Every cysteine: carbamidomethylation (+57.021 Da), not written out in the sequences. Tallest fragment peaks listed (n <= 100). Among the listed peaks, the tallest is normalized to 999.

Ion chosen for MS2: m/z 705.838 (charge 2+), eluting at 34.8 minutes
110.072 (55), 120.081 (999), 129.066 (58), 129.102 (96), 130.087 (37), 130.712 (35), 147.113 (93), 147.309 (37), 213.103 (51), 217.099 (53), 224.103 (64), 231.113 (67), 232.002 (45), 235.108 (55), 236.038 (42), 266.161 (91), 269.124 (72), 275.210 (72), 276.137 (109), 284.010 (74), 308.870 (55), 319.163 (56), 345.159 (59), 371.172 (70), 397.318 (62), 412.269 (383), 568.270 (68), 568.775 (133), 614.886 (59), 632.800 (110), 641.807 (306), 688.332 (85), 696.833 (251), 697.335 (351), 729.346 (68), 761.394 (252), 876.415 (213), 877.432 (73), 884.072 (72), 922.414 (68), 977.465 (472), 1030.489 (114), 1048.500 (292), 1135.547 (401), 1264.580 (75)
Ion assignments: {"immonium H": 110.072, "immonium F": 120.081, "b2": 129.066, "y1-18": 129.102, "y1-17": 130.087, "y1": 147.113, "internal-FS-18": 217.099, "internal-FS": 235.108, "internal-HK": 266.161, "y2": 275.210, "b3": 276.137, "b4-18": 345.159, "y3": 412.269, "y10^2": 568.270, "y11-18^2": 632.800, "y11^2": 641.807, "p-18^2": 696.833, "p-17^2": 697.335, "y6": 761.394, "y7": 876.415, "y8": 977.465, "y9-18": 1030.489, "y9": 1048.500, "y10": 1135.547, "b12": 1264.580}
Putative IDs:
  GAFSATDSFDHKK 99%
Monoisotopic mass: 1409.6575 Da
Bond coverage: 9 of 12
Protein: Parvalbumin alpha (PVALB, P20472)
Position in protein: 17-29
Stretches of unproven order: G1-A2, S8-D10

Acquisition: Origin (species): Homo sapiens. Peptides were fragmented with HCD.